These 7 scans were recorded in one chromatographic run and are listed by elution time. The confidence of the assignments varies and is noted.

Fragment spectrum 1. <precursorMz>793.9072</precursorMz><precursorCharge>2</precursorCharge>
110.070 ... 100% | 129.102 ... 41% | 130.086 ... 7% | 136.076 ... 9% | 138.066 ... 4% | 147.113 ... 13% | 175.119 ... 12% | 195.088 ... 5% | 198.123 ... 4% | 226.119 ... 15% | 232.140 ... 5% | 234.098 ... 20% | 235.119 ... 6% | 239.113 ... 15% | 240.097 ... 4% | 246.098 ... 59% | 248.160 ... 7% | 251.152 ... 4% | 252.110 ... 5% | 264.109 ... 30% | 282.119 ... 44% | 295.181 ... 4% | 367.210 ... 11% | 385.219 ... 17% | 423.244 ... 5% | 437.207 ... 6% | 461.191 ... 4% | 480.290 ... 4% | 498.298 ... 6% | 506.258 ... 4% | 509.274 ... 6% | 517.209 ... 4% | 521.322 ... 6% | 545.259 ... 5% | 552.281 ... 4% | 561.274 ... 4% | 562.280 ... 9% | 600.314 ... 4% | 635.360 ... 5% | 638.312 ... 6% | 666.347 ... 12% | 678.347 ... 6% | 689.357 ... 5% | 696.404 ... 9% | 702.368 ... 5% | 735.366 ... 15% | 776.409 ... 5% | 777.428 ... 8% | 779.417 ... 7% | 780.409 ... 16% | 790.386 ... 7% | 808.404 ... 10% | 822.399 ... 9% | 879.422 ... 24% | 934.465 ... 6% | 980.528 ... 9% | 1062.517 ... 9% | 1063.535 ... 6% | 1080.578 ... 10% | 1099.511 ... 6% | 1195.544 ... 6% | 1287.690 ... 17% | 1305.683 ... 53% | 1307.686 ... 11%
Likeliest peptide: GSHPQTTVGSHLHTK
How sure: confident
Peaks accounted for: {"y1 +K": 147.113, "y2 +T": 248.160, "y3 +H": 385.219, "y4 +L": 498.298, "y5 +H": 635.360, "y7 +GS": 779.417, "y10 +TTV": 1080.578, "y12 +PQ": 1305.683, "b3 +GSH": 282.119, "b8": 808.404, "b11^2+ +GSH": 545.259, "y1-H2O": 129.102, "y1-NH3": 130.086, "y3-H2O": 367.210, "y4-H2O": 480.290, "y10-NH3": 1063.535, "y12-H2O": 1287.690, "b3-H2O": 264.109, "b8-H2O": 790.386, "int. PQ-CO": 198.123, "int. PQ": 226.119, "int. HP": 235.119, "int. HT": 239.113, "int. HL": 251.152, "immonium H": 110.070}

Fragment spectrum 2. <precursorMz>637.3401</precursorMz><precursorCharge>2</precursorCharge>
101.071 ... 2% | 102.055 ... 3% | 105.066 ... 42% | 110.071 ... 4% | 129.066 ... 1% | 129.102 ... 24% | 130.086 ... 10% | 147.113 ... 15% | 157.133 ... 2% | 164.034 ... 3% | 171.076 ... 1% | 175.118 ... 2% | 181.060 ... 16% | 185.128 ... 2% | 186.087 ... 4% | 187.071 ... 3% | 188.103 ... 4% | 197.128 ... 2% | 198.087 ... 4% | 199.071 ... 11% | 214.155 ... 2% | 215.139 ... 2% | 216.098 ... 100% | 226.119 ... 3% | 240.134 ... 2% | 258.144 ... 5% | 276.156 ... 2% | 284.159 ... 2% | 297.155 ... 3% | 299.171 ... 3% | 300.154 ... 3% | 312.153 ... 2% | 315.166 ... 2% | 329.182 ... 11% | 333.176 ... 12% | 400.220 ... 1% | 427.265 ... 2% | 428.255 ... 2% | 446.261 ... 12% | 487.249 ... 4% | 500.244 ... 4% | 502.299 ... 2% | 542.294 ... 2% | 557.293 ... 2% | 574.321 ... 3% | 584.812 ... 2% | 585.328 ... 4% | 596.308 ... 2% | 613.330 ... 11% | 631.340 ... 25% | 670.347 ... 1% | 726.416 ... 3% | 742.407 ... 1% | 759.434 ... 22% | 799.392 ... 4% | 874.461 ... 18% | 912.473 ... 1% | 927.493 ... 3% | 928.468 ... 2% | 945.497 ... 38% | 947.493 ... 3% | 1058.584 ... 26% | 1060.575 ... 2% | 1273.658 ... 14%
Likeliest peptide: SQIADKGQLGEK
How sure: confident
Peaks accounted for: {"y1 +K": 147.113, "y2 +E": 276.156, "y3 +G": 333.176, "y4 +L": 446.261, "y5 +Q": 574.321, "y6 +G": 631.340, "y7 +K": 759.434, "y8 +D": 874.461, "y9 +A": 945.497, "y10 +I": 1058.584, "b2 +SQ": 216.098, "b3 +I": 329.182, "b4 +A": 400.220, "y1-H2O": 129.102, "y1-NH3": 130.086, "y2-H2O": 258.144, "y3-H2O": 315.166, "y5-NH3": 557.293, "y6-H2O": 613.330, "y7-NH3": 742.407, "y9-H2O": 927.493, "y9-NH3": 928.468, "b2-H2O": 198.087, "b2-NH3": 199.071, "b3-NH3": 312.153, "a2": 188.103, "int. IA-CO": 157.133, "int. IA": 185.128, "int. GQ": 186.087, "int. AD": 187.071, "int. GQL": 299.171, "int. IAD": 300.154, "int. KGQL": 427.265, "immonium Q": 101.071, "immonium E": 102.055}

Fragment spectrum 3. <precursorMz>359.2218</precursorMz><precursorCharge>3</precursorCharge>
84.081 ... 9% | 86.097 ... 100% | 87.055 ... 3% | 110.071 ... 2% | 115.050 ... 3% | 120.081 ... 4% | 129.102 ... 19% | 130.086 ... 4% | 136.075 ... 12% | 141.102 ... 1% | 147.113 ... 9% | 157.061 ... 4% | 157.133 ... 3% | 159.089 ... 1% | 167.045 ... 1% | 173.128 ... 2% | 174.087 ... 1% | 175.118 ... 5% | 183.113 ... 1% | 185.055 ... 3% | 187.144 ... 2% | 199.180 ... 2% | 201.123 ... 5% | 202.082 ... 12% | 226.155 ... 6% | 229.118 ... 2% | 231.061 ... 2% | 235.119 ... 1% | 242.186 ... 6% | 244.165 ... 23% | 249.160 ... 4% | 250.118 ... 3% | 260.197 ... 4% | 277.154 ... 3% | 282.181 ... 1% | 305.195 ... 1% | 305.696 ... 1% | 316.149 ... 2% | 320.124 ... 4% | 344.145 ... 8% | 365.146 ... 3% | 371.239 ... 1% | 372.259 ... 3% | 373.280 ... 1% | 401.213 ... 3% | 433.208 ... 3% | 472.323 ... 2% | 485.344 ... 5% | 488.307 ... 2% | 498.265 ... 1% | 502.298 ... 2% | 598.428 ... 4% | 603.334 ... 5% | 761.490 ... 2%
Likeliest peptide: ISNYILKPK
How sure: confident
Peaks accounted for: {"y1 +K": 147.113, "y2 +P": 244.165, "y3 +K": 372.259, "y4 +L": 485.344, "y5 +I": 598.428, "y6 +Y": 761.490, "b2 +IS": 201.123, "y1-H2O": 129.102, "y1-NH3": 130.086, "y2-H2O": 226.155, "b2-H2O": 183.113, "a2": 173.128, "int. SN-CO": 174.087, "int. SN": 202.082, "int. LK": 242.186, "int. YI-CO": 249.160, "int. YI": 277.154, "int. SNY": 365.146, "immonium K-NH3": 84.081, "immonium L/I": 86.097, "immonium N": 87.055, "immonium Y": 136.075}

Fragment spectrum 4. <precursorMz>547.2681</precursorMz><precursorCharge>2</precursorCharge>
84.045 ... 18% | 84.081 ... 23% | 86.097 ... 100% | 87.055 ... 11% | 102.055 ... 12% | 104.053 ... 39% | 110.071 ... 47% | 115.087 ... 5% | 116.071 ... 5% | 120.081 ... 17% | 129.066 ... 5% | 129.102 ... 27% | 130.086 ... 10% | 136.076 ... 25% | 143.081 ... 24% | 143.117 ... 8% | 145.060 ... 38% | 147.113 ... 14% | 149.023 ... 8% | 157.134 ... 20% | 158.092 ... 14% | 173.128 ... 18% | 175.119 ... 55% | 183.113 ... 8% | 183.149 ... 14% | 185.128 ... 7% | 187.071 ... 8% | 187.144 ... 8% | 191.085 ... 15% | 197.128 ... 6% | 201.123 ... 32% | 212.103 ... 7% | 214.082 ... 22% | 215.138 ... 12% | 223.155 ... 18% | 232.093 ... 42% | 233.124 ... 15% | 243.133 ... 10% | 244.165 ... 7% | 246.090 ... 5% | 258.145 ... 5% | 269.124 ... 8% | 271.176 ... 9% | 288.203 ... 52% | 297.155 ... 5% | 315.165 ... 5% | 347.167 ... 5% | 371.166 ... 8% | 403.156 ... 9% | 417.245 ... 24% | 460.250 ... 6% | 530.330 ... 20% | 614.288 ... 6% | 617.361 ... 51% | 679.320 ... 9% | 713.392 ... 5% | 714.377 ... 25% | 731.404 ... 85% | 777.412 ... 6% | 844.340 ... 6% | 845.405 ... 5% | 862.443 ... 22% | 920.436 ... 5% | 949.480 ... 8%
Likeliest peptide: SGSMNSIELR
How sure: confident
Peaks accounted for: {"y1 +R": 175.119, "y2 +L": 288.203, "y3 +E": 417.245, "y4 +I": 530.330, "y5 +S": 617.361, "y6 +N": 731.404, "y7 +M": 862.443, "y8 +S": 949.480, "b2 +SG": 145.060, "b3 +S": 232.093, "y1-NH3": 158.092, "y2-NH3": 271.176, "y6-H2O": 713.392, "y6-NH3": 714.377, "b3-H2O": 214.082, "int. SI-CO": 173.128, "int. SI-H2O": 183.113, "int. SI": 201.123, "int. IE-CO": 215.138, "int. IE": 243.133, "int. MN": 246.090, "int. NSI-H2O": 297.155, "int. NSI": 315.165, "immonium E-H2O": 84.045, "immonium L/I": 86.097, "immonium N": 87.055, "immonium E": 102.055, "immonium M": 104.053}

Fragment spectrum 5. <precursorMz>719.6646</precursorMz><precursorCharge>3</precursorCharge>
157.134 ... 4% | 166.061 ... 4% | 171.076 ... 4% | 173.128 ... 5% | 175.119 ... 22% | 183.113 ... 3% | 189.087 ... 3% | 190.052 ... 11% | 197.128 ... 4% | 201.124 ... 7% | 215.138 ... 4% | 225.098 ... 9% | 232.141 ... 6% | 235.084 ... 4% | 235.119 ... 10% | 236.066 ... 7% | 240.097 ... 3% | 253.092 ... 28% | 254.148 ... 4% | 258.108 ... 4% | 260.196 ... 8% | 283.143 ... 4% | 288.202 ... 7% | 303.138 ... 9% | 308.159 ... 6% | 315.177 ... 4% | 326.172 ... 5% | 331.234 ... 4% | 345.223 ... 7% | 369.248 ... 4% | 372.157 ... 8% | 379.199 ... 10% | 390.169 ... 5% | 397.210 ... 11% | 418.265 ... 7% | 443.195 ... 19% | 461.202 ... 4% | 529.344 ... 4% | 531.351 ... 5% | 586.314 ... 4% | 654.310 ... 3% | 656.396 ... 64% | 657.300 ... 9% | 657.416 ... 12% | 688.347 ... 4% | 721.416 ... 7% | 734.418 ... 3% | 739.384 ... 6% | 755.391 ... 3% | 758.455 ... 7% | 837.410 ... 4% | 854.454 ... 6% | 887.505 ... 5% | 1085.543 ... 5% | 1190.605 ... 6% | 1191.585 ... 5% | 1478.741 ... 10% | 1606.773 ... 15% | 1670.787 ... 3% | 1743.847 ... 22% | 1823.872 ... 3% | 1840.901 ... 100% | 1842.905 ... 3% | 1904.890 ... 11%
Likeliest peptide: DHPHEMRPETESLYLM[Oxidation]R
How sure: unlikely
Competing matches: DHPHEM[Oxidation]RPETESLYLMR (unlikely)
Peaks accounted for, taking the likeliest candidate: {"y1 +R": 175.119, "y13": 1670.787, "y15 +PH": 1904.890, "b2 +DH": 253.092, "y6-CH4SO": 734.418, "y10-CH4SO": 1190.605, "y14-CH4SO": 1743.847, "y15-CH4SO": 1840.901, "b2-H2O": 235.084, "b7-H2O^2+": 443.195, "a2": 225.098}

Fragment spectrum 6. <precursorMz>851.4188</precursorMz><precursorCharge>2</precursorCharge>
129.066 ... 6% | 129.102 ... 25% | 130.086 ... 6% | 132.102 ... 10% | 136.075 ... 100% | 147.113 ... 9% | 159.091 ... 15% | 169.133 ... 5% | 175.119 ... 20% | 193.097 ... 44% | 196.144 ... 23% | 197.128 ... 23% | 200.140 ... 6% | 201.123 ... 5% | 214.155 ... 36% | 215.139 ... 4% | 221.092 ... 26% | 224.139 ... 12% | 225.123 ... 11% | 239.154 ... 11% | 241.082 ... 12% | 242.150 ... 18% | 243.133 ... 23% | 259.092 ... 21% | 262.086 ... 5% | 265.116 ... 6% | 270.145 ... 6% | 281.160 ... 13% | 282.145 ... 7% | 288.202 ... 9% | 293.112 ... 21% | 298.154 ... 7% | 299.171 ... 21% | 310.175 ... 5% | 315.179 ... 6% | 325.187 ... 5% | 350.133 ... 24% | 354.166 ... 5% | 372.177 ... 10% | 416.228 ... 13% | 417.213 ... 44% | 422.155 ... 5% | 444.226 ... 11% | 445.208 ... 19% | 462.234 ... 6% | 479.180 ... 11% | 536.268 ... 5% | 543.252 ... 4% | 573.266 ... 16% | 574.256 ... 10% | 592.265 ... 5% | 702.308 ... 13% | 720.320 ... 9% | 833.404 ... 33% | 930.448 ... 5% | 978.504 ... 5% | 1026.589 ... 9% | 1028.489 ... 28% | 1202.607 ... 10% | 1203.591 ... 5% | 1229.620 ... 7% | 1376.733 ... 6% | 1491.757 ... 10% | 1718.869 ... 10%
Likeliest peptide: TC[Carbamidomethyl]VLTVPSHFGQAER
How sure: possible
Peaks accounted for: {"y1 +R": 175.119, "y9": 1028.489, "b2 +TC[Carbamidomethyl]": 262.086, "y5-NH3": 543.252}

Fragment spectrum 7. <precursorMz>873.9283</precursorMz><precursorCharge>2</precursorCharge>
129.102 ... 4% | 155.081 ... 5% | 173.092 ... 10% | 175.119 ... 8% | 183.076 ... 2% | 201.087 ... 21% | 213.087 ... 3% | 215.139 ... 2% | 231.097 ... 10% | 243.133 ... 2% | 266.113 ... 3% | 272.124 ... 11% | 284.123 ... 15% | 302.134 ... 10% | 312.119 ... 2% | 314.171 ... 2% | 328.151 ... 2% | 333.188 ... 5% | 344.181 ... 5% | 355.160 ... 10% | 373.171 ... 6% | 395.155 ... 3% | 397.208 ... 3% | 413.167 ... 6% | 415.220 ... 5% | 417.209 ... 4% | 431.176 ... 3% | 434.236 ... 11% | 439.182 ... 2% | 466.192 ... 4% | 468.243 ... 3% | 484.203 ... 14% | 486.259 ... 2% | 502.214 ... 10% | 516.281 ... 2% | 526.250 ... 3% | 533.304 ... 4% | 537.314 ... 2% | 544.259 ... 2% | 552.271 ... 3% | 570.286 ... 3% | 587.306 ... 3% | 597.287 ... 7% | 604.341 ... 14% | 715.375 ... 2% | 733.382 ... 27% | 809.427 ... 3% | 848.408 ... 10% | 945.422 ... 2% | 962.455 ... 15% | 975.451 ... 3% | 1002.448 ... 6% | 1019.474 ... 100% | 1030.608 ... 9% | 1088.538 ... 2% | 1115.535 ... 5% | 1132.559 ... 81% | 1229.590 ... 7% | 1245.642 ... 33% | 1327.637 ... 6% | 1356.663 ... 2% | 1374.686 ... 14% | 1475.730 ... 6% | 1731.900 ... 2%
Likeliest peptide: AEATEIIGNDEAVTGTR
How sure: confident
Peaks accounted for: {"y1 +R": 175.119, "y3 +GT": 333.188, "y4 +T": 434.236, "y5 +V": 533.304, "y6 +A": 604.341, "y7 +E": 733.382, "y8 +D": 848.408, "y9 +N": 962.455, "y10 +G": 1019.474, "y11 +I": 1132.559, "y12 +I": 1245.642, "y13 +E": 1374.686, "y14 +T": 1475.730, "b2 +AE": 201.087, "b3 +A": 272.124, "b4 +T": 373.171, "b5 +E": 502.214, "y4-NH3": 417.209, "y5-NH3": 516.281, "y7-H2O": 715.375, "y9-NH3": 945.422, "y10-NH3": 1002.448, "y11-NH3": 1115.535, "y13-H2O": 1356.663, "b2-H2O": 183.076, "b4-H2O": 355.160, "b5-H2O": 484.203, "b6-H2O": 597.287, "a2": 173.092, "int. TE-H2O": 213.087, "int. EI-CO": 215.139, "int. TE": 231.097, "int. EI": 243.133, "int. EAT-H2O": 284.123, "int. EAT": 302.134, "int. TEI": 344.181, "int. ATEI": 415.220, "int. EATE": 431.176}

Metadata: Sample species: Schistosoma mansoni. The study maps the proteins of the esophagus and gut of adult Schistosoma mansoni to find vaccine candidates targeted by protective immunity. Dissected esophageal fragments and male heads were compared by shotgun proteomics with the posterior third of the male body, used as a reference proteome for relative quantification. Cleaved with trypsin.